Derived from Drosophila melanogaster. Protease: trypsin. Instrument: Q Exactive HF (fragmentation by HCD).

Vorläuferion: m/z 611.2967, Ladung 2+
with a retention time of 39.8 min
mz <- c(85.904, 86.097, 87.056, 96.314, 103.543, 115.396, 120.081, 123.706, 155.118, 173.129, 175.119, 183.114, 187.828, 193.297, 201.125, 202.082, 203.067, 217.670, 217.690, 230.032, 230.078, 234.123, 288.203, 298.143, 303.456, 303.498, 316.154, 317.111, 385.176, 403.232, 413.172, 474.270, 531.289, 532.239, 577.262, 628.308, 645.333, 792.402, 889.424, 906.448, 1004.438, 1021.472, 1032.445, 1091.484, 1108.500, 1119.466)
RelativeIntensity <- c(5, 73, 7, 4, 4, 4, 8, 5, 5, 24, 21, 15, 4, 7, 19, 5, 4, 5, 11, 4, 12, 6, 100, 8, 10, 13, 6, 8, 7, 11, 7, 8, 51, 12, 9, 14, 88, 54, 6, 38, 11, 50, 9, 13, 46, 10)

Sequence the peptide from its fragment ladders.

Precursor: m/z 611.2967; charge: 2+; neutral mass: 1220.579 Da.

With water plus a proton (19.018) as the starting point, the y ladder from the C-terminus reads:
y1 175.119: +156.101 = R
y2 288.203: +113.084 = L/I
y3 403.232: +115.029 = D
y4 474.270: +71.038 = A
y5 531.289: +57.019 = G
y6 645.333: +114.044 = N
y7 792.402: +147.069 = F
y8 906.448: +114.046 = N
y9 1021.472: +115.024 = D
y10 1108.500: +87.028 = S
How far from the last y ion to MH+? 113.09 = L/I

Reading the b ions from the N-terminus, with a proton (1.007) as the start:
b2 201.125: +200.118 = perhaps L/I + S, or T + V (order unknown)
b3 316.154: +115.029 = D
b5 577.262: +261.108 = perhaps F + N (order unknown)

LSDNFNGADLR is the matched peptide, and its calculated mass is 1220.579 Da. The steps do not tell L from I, so the letters chosen there are not shown by the ladders.

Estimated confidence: high
Explained peaks:
175.119  y1
288.203  y2
403.232  y3
474.270  y4
531.289  y5
645.333  y6
792.402  y7
906.448  y8
1021.472  y9
1108.500  y10
201.125  b2
316.154  b3
577.262  b5
628.308  y6-NH3
889.424  y8-NH3
1004.438  y9-NH3
1091.484  y10-NH3
183.114  b2-H2O
298.143  b3-H2O
413.172  b4-NH3
173.129  a2
202.082  int DN-CO
203.067  int SD
230.078  int DN
317.111  int SDN
86.097  Imm-L/I
87.056  Imm-N
120.081  Imm-F